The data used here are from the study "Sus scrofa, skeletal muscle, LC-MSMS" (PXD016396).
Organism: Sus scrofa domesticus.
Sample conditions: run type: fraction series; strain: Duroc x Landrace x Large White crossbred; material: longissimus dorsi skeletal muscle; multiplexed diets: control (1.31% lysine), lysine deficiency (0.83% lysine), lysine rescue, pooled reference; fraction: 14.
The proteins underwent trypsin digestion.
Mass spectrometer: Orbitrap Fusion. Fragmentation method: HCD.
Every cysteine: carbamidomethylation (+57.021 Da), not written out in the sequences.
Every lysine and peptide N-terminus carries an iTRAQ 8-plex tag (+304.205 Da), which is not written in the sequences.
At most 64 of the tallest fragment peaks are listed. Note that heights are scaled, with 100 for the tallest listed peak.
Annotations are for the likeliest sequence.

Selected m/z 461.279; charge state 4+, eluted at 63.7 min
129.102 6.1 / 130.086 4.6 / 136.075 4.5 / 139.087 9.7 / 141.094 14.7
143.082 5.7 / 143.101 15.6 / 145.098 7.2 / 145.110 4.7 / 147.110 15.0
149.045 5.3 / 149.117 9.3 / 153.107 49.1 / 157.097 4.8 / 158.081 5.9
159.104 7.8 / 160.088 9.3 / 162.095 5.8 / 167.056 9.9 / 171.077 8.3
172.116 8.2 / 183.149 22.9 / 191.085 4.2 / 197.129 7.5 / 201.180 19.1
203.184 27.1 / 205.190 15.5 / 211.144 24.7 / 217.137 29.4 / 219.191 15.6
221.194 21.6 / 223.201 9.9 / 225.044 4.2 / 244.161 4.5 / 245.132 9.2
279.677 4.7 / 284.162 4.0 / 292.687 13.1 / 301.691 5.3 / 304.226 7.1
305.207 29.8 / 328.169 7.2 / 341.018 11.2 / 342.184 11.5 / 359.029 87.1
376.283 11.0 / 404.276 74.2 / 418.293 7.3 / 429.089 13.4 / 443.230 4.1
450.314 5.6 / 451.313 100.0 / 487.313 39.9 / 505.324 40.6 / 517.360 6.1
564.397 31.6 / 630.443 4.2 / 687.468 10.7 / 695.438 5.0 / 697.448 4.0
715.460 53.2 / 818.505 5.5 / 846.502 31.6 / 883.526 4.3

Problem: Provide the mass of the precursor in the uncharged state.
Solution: Neutral mass: 1841.087 Da; formula: (m/z − 1.00728) × 4.

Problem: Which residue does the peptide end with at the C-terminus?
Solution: Lysine, i.e. K.

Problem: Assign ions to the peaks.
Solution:
451.313,y1
404.276,b1
715.460,b4
505.324,b2
487.313,b2-H2O
846.502,b5
564.397,y2
342.184,internal PIM
376.283,a1
687.468,a4
818.505,a5
695.438,y3
883.526,y5
443.230,internal TPIM
697.448,b4-H2O

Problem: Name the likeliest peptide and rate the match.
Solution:
  VTPIMITSMLK [99%]

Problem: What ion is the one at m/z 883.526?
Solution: The identity of the m/z 883.526 peak is y5: the last 5 residues (TSMLK), charge 1+.

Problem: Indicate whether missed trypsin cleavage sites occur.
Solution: Zero.

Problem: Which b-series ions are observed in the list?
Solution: b1, b2, b4 and b5.

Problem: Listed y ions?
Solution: y1, y2, y3 and y5.